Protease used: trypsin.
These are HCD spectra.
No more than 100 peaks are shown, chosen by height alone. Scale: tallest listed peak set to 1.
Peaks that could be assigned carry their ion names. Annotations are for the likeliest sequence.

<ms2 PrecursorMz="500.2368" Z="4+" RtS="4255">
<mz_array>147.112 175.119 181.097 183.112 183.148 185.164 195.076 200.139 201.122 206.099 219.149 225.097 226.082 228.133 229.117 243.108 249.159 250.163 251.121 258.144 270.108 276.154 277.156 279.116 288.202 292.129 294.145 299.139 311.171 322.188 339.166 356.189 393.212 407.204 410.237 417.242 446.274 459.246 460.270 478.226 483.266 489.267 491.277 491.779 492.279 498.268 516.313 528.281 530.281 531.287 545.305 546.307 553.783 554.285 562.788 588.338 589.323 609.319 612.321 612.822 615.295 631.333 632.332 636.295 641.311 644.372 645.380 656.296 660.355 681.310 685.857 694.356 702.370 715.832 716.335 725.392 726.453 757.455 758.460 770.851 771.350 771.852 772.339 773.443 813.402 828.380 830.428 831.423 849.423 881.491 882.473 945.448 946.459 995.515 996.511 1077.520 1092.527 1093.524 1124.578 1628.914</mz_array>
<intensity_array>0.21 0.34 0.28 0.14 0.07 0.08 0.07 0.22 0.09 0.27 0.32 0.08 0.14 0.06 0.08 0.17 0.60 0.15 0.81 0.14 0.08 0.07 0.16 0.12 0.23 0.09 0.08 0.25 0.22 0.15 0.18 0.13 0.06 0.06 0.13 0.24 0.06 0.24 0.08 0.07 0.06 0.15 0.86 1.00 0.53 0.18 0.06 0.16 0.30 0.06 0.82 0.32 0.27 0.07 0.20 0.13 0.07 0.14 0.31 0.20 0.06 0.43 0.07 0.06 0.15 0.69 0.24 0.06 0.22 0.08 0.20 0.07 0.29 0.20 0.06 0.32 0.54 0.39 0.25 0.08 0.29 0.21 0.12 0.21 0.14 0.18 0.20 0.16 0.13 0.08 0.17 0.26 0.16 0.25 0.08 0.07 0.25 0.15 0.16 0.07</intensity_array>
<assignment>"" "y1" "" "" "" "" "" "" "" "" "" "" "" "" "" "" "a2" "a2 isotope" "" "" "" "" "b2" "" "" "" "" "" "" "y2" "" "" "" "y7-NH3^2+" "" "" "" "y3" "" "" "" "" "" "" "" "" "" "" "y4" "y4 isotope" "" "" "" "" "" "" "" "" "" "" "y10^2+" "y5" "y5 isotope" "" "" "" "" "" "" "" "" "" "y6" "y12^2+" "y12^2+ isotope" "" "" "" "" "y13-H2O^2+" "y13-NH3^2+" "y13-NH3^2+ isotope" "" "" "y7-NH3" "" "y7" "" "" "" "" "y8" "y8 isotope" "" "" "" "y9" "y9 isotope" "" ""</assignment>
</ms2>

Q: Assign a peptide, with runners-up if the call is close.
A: LYYQSNHFDQATAHFR
Posterior probability: 99%
Could also be: none

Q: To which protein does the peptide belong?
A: Adventurous gliding motility protein U (agmU, Q6MPL7, Bdellovibrio bacteriovorus), residues 598 to 613.

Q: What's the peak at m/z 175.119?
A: The ion y1 accounts for m/z 175.119: the last residue (R), charge 1+.